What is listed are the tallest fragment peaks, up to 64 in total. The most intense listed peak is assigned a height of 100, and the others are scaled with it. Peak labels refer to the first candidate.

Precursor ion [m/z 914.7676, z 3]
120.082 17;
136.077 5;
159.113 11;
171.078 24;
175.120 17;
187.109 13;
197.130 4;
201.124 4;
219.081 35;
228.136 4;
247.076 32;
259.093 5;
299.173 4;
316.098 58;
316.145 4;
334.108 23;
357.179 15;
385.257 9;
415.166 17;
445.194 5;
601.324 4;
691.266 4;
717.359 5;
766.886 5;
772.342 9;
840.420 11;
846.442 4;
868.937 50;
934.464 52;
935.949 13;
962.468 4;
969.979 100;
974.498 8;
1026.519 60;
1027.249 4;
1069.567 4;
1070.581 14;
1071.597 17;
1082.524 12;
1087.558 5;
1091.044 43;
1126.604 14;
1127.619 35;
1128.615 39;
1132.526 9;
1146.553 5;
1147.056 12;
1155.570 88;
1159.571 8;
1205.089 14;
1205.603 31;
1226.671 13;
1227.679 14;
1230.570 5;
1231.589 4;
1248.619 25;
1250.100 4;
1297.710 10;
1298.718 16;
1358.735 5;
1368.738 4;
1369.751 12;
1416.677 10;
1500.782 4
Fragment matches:
y1 +R: 175.120
y3 +PI: 385.257
y12^2+: 717.359
y13^2+ +V: 766.886
y14^2+ +F: 840.420
y15^2+ +G: 868.937
y16^2+ +M: 934.464
y17^2+ +A: 969.979
y18^2+ +I: 1026.519
y19^2+ +E: 1091.044
y20^2+ +E: 1155.570
y21^2+ +V: 1205.089
y22^2+ +S: 1248.619
b2 +DM: 247.076
b3 +S: 334.108
b6 +VEE: 691.266
y10-17: 1230.570
y12-17: 1416.677
y19-17^2+: 1082.524
y20-18^2+: 1146.553
y20-17^2+: 1147.056
b3-18: 316.098
b4-18: 415.166
a2: 219.081
internal SV-28: 159.113
internal SV: 187.109
internal EE: 259.093
internal SVEE: 445.194
immonium F: 120.082
Proposed sequence: DMSVEEIAMGFVSVANETMC[Carbamidomethyl]RPIR (prob. 0.99)
Explained intensity: 67%
Precursor neutral mass: 2741.281 Da
Residues the ladder does not order: D1-M2, S13-R21, P22-I23

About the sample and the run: Organism: Arabidopsis thaliana. Recorded for this sample: strain: Col-0; genotype: wild type; material: seedlings (cotyledons); treatment: lincomycin; time: 6 days after sowing; extract: soluble protein fraction. Digestion of the proteins employed trypsin. Measured on Q Exactive.